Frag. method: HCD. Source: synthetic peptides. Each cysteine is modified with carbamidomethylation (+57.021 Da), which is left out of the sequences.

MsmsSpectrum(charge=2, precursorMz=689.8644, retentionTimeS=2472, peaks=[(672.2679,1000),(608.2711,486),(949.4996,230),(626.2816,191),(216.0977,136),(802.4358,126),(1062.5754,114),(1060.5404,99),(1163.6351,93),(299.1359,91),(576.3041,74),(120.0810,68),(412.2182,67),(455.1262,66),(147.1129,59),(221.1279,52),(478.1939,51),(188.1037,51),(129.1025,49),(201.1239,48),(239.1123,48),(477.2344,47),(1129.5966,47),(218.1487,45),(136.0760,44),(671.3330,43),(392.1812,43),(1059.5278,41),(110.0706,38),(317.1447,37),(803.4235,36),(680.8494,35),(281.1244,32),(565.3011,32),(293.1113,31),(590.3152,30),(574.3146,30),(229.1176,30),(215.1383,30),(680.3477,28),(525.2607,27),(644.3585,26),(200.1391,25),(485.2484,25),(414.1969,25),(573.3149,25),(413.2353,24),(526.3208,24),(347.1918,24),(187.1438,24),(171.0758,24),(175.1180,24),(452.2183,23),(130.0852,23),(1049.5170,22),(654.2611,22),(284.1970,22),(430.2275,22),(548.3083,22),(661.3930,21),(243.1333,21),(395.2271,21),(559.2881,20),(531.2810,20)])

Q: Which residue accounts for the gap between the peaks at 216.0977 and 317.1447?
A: The residue mass of threonine (T) is 101.0477, which matches the gap of 101.0470.

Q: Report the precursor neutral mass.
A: Result 1377.714 Da; calc: (m/z − 1.00728) × 2.

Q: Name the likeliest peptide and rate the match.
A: NTTLFIDQVEAK
Probability: 99%
Alternatives: none

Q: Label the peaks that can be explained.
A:
- y1, 147.1129
- y2, 218.1487
- y3, 347.1918
- y5, 574.3146
- y7, 802.4358
- y8, 949.4996
- y9, 1062.5754
- y10, 1163.6351
- b2, 216.0977
- b3, 317.1447
- b4, 430.2275
- y1-H2O, 129.1025
- y1-NH3, 130.0852
- y2-H2O, 200.1391
- y2-NH3, 201.1239
- y6-H2O, 671.3330
- y10-H2O++, 573.3149
- b3-H2O, 299.1359
- b4-H2O, 412.2182
- b5-H2O, 559.2881
- a2, 188.1037
- precursor-H2O++, 680.8494
- F immonium, 120.0810

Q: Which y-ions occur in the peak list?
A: y1, y2, y3, y5, y7, y8, y9 and y10.